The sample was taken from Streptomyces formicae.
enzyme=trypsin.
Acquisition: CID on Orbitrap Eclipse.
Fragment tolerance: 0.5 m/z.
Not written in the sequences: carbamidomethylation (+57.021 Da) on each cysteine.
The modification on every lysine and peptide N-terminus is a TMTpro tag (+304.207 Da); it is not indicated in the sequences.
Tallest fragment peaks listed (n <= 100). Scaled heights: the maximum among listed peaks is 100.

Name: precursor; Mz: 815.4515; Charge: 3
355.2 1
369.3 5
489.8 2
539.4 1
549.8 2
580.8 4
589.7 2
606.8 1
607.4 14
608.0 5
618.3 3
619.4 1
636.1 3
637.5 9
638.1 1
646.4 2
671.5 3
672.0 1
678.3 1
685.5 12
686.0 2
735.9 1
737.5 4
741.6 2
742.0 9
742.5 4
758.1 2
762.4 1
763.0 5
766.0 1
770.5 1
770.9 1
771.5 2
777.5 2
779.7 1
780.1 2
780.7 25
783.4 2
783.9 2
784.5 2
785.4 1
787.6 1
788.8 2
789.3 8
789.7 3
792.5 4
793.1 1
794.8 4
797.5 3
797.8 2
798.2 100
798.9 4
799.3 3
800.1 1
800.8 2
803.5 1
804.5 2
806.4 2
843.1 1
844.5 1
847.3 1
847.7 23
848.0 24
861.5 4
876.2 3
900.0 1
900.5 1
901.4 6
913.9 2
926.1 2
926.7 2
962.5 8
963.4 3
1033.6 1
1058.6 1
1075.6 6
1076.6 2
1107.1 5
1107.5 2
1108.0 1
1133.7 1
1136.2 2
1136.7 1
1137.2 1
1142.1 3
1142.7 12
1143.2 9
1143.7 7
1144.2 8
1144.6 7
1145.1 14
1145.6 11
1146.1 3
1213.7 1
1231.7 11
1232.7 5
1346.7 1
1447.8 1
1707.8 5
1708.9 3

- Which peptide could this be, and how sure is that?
  KPYTDGVITGWGTVEGR (0.99)

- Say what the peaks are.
  b1++: 369.3
b5++ or y12-H2O++: 607.4
y6: 618.3
y6 M+1: 619.4
b6++: 636.1
b7++: 685.5
b1: 737.5
b8++: 742.0
b9++: 792.5
y8: 861.5
y9: 962.5
y9 M+1: 963.4
y10: 1075.6
y10 M+1: 1076.6
b15++: 1107.1
y12: 1231.7
y12 M+1: 1232.7
y16: 1707.8
y16 M+1: 1708.9

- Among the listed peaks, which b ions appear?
  b1, b6, b7, b8, b9 and b15.

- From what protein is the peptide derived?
  Acetyl-coenzyme A carboxyl transferase alpha chain (KY5_5712, A0A291QG11), residues 87 to 103.